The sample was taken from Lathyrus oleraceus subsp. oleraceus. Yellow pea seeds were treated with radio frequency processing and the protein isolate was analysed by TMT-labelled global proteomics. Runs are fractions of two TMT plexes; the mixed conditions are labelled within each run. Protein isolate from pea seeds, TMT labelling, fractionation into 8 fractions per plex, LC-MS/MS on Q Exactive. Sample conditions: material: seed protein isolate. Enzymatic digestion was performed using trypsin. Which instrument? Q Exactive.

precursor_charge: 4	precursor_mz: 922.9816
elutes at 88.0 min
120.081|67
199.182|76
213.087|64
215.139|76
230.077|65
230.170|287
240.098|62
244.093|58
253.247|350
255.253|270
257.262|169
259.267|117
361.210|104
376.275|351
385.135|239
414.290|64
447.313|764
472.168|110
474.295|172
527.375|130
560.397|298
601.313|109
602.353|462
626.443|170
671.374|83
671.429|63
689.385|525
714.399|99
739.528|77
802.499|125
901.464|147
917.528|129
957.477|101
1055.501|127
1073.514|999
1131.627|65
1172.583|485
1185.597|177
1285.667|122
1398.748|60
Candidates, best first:
  (+229.16)-MLQSPDGDVIISNDGATILEQMDVDNQIAK(+229.16): 0.90
Elemental formula: C151[13C]8H264N38[15N]2O55S2; Calculated mass: 3687.8741 Da; Error: +6.3 ppm; Share of listed intensity explained: 73%; Bond coverage: 15 of 29; Source protein: T-complex protein 1 subunit epsilon (KIW84_052782, A0A9D4WQZ2); Position in protein: 56-85; Stretches of unproven order: P5-D6, G7-D8, S12-M22, D23-V24, N26-Q27
Ion assignments: 213.09: PD internal | 215.14: TI internal | 230.08: ND internal | 230.17: whole tag | 244.09: DGA internal | 361.21: b1+ | 376.28: y1+ | 385.14: PDGD internal | 447.31: y2+ | 474.30: b2+ | 560.40: y3+ | 602.35: b3+ | 671.37: b4-H2O+ | 671.43: y4-NH3+ | 689.39: b4+ | 802.50: y5+ | 901.46: b6+ | 917.53: y6+ | 1055.50: b8-H2O+ | 1073.51: b8+ | 1131.63: y8+ | 1172.58: b9+ | 1285.67: b10+ | 1398.75: b11+